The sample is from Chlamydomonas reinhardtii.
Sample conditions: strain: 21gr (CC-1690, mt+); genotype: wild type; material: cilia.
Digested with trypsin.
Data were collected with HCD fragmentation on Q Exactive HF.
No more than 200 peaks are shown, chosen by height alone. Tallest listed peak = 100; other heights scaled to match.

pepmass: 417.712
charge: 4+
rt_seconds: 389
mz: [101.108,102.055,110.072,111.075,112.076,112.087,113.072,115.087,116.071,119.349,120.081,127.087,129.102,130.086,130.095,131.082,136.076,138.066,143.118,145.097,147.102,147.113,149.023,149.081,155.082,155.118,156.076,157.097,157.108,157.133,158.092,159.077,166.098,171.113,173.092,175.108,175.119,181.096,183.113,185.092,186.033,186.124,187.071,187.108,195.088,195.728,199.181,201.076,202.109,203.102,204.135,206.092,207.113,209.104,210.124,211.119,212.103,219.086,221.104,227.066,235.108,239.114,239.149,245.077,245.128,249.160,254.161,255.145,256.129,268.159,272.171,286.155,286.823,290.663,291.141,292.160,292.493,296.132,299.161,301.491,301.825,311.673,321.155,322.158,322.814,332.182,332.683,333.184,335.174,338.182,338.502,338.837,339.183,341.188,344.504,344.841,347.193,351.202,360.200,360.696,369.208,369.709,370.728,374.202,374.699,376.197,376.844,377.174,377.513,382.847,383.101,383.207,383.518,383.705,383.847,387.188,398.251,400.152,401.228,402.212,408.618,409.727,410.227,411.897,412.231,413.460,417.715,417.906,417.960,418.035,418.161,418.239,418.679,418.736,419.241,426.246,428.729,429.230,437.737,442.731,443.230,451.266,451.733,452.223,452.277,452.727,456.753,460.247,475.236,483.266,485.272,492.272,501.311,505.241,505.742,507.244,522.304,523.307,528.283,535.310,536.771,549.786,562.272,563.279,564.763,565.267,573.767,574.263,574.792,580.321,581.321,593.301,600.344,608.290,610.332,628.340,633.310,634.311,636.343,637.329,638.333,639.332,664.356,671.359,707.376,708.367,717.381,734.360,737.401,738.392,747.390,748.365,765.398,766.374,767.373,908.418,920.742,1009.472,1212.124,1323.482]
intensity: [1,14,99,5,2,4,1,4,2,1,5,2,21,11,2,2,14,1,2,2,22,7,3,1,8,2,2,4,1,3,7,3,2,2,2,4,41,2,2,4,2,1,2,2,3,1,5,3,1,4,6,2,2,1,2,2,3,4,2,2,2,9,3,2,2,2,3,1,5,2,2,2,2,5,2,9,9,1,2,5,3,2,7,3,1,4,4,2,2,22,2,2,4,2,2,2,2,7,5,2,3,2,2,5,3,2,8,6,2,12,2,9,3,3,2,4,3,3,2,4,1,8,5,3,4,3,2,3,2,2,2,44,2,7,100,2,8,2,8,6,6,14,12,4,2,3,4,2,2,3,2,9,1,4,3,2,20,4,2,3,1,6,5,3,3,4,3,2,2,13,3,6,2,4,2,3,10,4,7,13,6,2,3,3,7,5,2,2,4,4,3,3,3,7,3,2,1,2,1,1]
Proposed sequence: HTTTRPAHEDALYR
Probability: 0.99
Modifications: none | Molecular formula: C71H110N24O23 | Theoretical neutral mass: 1666.8176 Da | Share of listed intensity explained: 41% | From protein: adenylate kinase (CHLRE_12g519950v5, A0A2K3D425) | Protein positions: 580-593 | Order taken from the database: H1-T2, T3-R5, P6-A7
Peak labels:
mz,ion
175.12,y1 +R
338.18,y2 +Y
451.27,y3 +L
522.30,y4 +A
637.33,y5 +D
766.37,y6 +E
452.22,y7²⁺ +H
239.11,b2 +HT
299.16,b5²⁺ +TTR
765.40,b7 +PA
383.21,b7²⁺
451.73,b8²⁺ +H
301.49,b8³⁺
344.50,b9³⁺ +E
573.77,b10²⁺ +D
382.85,b10³⁺
157.11,y1-H2O
158.09,y1-NH3
321.16,y2-NH3
221.10,b2-H2O
212.10,b4-H2O²⁺
747.39,b7-H2O
374.20,b7-H2O²⁺
442.73,b8-H2O²⁺
507.24,b9-H2O²⁺
564.76,b10-H2O²⁺
211.12,a2
737.40,a7
413.46,precursor-NH3⁴⁺
159.08,internal DA-CO
175.11,internal TT-CO
185.09,internal TT-H2O
187.07,internal DA
203.10,internal TT
209.10,internal AH
227.07,internal ED-H2O
245.08,internal ED
254.16,internal RP
426.25,internal TRPA
102.06,imm. E
110.07,imm. H
112.09,imm. R-NH3
136.08,imm. Y
111.08,imm. H 13C
301.83,b8³⁺ 13C
322.16,y2-NH3 13C
339.18,y2 13C
344.84,b9³⁺ 13C
374.70,b7-H2O²⁺ 13C
383.71,b7²⁺ 13C
443.23,b8-H2O²⁺ 13C
452.73,y7²⁺ 13C
523.31,y4 13C
565.27,b10-H2O²⁺ 13C
574.26,b10²⁺ 13C
638.33,y5 13C
639.33,y5 13C2
767.37,y6 13C